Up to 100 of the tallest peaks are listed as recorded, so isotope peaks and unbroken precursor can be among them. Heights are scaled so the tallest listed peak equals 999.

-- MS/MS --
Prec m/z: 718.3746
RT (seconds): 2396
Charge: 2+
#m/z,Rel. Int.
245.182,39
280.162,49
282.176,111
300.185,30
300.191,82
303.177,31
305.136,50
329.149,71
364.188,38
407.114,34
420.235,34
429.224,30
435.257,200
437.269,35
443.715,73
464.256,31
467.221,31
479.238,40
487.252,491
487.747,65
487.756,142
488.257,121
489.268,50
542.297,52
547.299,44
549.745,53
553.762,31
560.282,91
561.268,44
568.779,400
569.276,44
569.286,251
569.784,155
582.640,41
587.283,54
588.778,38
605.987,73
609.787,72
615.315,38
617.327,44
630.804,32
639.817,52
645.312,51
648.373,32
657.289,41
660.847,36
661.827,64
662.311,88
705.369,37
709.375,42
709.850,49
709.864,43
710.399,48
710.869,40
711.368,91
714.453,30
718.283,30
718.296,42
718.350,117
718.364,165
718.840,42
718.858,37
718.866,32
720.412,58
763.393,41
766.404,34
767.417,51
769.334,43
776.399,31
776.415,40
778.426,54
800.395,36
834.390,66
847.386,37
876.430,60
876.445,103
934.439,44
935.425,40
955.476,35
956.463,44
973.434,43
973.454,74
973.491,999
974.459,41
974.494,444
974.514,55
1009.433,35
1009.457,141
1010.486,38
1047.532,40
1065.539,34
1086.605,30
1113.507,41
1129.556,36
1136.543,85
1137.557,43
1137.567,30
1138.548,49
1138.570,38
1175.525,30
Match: LSVYPTLTEEQR
Confidence in the match: 0.99
Monoisotopic mass: 1434.7355 Da; Precursor mass error: -0.6 ppm; Share of listed intensity explained: 50%; Bond coverage: 7 of 11; Observed mass: 1434.735 Da; Stretches of unproven order: S2-V3, T6-L7, Q11-R12
Assignments: [(282.18, "b3-H2O"), (300.19, "b3"), (303.18, "y2"), (487.25, "y8^2"), (487.76, "y8^2 M+1"), (488.26, "y8^2 M+2"), (542.30, "b5-H2O"), (561.27, "y4"), (568.78, "y9^2"), (569.28, "y9^2 M+1"), (569.29, "y9^2 M+1"), (569.78, "y9^2 M+2"), (661.83, "y11^2"), (662.31, "y5"), (709.38, "prec-H2O^2"), (709.86, "prec-NH3^2"), (876.45, "y7"), (955.48, "y8-H2O"), (956.46, "y8-NH3"), (973.49, "y8"), (974.49, "y8 M+1"), (1136.54, "y9")]

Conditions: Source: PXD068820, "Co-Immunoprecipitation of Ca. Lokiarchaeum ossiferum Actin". Taxon: Candidatus Lokiarchaeum ossiferum. Peptides were generated by digestion with trypsin. Note that the instrument was timsTOF HT.